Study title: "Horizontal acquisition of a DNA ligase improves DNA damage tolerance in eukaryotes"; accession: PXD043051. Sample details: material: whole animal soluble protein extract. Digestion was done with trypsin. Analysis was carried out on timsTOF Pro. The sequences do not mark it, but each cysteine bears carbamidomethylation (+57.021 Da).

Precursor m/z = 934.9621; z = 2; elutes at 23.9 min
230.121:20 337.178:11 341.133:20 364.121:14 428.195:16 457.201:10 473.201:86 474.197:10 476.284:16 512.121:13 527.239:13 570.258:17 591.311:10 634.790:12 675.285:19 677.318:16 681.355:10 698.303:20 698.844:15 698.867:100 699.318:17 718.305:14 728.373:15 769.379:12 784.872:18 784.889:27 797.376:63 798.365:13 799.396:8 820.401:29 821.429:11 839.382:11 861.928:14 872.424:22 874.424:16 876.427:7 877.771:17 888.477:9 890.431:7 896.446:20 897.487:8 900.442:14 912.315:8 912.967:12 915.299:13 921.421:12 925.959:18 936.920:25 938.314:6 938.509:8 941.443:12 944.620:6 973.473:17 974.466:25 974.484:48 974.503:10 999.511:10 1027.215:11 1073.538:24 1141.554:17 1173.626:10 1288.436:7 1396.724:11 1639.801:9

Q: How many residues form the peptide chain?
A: Peptide length = 18 residues.

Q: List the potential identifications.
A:
* TQAGDPQVVTGSHDSTIR (very strong)

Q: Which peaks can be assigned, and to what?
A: 473.201 -> b5, 476.284 -> y4, 570.258 -> b6, 591.311 -> y5, 698.303 -> b7, 698.867 -> y13++, 728.373 -> y6, 784.889 -> y15++, 797.376 -> b8, 798.365 -> y7-NH3, 820.401 -> y16++, 839.382 -> b17-NH3++, 872.424 -> y8, 896.446 -> b9, 925.959 -> prec-H2O++, 973.473 -> y9, 1141.554 -> b12, 1396.724 -> y13, 1639.801 -> y16

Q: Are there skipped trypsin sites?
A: Count: 0.

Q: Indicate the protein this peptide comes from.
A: Pleiotropic regulator 1 (EDS130_LOCUS7990, A0A813X4I2, Adineta ricciae), residues 300 to 317 (not unique: other genes encoding it, 2).